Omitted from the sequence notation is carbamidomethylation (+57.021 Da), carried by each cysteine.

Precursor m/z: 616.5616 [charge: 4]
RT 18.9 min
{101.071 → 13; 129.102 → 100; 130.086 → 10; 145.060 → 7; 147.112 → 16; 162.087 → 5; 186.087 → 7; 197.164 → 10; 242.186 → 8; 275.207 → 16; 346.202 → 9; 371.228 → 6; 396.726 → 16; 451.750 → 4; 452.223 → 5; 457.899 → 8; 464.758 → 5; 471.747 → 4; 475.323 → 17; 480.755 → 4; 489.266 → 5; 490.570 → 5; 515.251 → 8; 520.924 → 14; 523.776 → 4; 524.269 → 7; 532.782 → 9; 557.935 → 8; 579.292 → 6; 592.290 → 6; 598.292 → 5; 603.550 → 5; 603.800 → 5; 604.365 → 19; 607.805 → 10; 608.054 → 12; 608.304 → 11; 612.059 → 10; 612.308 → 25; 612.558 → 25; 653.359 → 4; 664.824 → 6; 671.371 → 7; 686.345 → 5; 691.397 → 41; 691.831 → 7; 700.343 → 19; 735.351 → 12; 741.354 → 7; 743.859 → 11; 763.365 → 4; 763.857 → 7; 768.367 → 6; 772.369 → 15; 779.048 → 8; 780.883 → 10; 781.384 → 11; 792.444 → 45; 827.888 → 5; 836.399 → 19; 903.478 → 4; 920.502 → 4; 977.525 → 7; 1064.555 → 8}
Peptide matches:
* KIEGKDEKNDNGASGQTSESIKK (prob. 0.99)
Modified residues: none
Elemental formula: C100H171N31O41
Calculated monoisotopic mass: 2462.2249 Da
Precursor error: -3.1 ppm
Explained intensity: 83%
Protein: SAFB-like transcription modulator (SLTM, Q9NWH9)
Residues: 520-542
Taxon: Homo sapiens
Observed mass: 2462.217 Da
Order taken from the database: G4-D6, E7-K8, N9-D10, N11-G12, S20-I21
Fragment ions:
- 129.102: y1-H2O
- 792.444: y7
- 691.397: y6
- 612.558: p-NH3^4 iso1
- 612.308: p-NH3^4
- 836.399: b16^2
- 700.343: b13^2
- 604.365: y5
- 475.323: y4
- 396.726: y7^2
- 275.207: y2
- 147.112: y1
- 772.369: b15^2
- 101.071: Q immonium
- 735.351: b14-NH3^2
- 743.859: b14^2
- 612.059: p-H2O^4
- 130.086: y1-NH3
- 346.202: y6^2
- 532.782: y10^2
- 242.186: b2
- 515.251: b15^3
- 779.048: y22^3
- 1064.555: y10
- 557.935: b16^3
- 524.269: y10-NH3^2
- 763.857: b15-NH3^2
- 977.525: y9
- 186.087: int GQ
- 671.371: b6
- 691.831: b13-NH3^2
- 145.060: int SG
- 741.354: y21^3
- 664.824: b12^2
- 768.367: y15^2
- 371.228: b3
- 579.292: b10^2
- 489.266: y9^2
- 464.758: b8^2
- 827.888: b16-NH3^2
- 598.292: y17^3
- 451.750: y8-H2O^2
- 903.478: y8-NH3
- 653.359: b6-H2O
- 920.502: y8
- 763.365: b15-H2O^2
- 480.755: y9-NH3^2
- 523.776: y10-H2O^2

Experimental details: In terms of species, the sample is from Homo sapiens. Experimental condition: method: strong cation exchange fractionation; extract: strong cation exchange peptide fraction; fraction: SCX fraction 5. Digested with trypsin. Frag. method: HCD.